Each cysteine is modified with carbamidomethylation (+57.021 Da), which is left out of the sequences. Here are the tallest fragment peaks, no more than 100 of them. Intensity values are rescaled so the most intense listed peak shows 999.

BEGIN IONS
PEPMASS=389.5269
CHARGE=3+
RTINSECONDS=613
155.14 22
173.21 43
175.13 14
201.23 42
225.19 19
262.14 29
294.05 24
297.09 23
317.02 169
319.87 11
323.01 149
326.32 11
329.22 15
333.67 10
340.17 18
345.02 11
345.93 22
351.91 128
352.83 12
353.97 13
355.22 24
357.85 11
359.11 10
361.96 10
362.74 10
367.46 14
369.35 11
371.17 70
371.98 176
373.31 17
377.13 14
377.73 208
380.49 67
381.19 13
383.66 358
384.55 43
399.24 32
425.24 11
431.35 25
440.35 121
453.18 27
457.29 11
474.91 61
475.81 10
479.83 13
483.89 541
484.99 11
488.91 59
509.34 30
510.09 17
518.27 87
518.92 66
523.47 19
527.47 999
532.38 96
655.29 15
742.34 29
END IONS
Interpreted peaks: y2+ +SR = 262.14, y3+ +H = 399.24, y6+ +SQQ = 742.34, y6++ = 371.98, y7++ +H = 440.35, y8++ +S = 483.89, y8+++ = 323.01, y9++ +S = 527.47, y9+++ = 351.91, b2+ +IS = 201.23, b8++ = 453.18, y4-H2O+ = 509.34, y7-H2O++ = 431.35, y8-H2O+++ = 317.02, y9-H2O++ = 518.27, a2+ = 173.21, parent-H2O+++ = 383.66
Rank 1: ISSHSQQHSR (prob. 99%)
Mods: none
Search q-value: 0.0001
Measured neutral mass: 1165.559 Da

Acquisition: The sample is from Mus musculus. Conditions of this sample: strain: C57BL/6; material: brain cortex. Proteolysis: trypsin. Tandem mass spectra were obtained on Orbitrap Fusion Lumos by means of CID fragmentation. Expect fragment mass errors of up to 0.5 m/z.